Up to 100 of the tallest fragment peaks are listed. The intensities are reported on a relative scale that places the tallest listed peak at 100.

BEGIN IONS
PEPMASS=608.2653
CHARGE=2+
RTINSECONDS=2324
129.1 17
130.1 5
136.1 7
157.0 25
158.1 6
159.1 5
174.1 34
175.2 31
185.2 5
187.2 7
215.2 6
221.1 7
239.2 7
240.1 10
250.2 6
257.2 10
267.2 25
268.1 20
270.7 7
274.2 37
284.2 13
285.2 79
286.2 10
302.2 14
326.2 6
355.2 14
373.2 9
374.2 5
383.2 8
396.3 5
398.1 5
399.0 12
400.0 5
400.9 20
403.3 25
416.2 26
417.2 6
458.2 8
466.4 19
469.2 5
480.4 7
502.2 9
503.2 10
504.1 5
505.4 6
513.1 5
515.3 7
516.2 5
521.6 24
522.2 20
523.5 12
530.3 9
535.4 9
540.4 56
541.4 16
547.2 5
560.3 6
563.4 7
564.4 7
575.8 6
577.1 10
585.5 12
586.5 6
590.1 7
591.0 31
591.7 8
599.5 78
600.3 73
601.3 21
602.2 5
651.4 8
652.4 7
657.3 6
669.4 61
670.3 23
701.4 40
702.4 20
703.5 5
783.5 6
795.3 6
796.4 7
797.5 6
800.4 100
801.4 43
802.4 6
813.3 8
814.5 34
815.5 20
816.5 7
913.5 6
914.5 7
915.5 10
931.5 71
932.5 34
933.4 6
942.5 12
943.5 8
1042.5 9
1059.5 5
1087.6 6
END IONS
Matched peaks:
  129.1 a1
  157.0 b1
  175.2 y1
  257.2 a2 or y2-17
  267.2 b2-18
  270.7 y4^2
  274.2 y2
  285.2 b2
  398.1 b3-18
  400.9 y6^2
  403.3 y3
  416.2 b3
  417.2 b3 isotope
  466.4 y7^2
  530.3 y8^2 or b4-17
  540.4 y4
  541.4 y4 isotope
  547.2 b4
  599.5 precursor-18^2
  669.4 y5
  670.3 y5 isotope
  783.5 y6-17
  795.3 b6-18
  800.4 y6
  801.4 y6 isotope
  813.3 b6
  913.5 y7-18
  931.5 y7
  932.5 y7 isotope
  942.5 b7
  943.5 b7 isotope
  1059.5 y8
Ranked matches: {"[Formyl]-QQMMEHEVR": "90%"}
Calculated monoisotopic mass: 1214.5172 Da; Error: -1.0 ppm; Explained intensity: 54%; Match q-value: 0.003; Measured neutral mass: 1214.516 Da

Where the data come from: For digestion, trypsin was used. The peptide ions were fragmented by HCD; the mass spectrometer was Orbitrap Fusion. Fragments were measured at unit resolution, so match them within 0.5 m/z.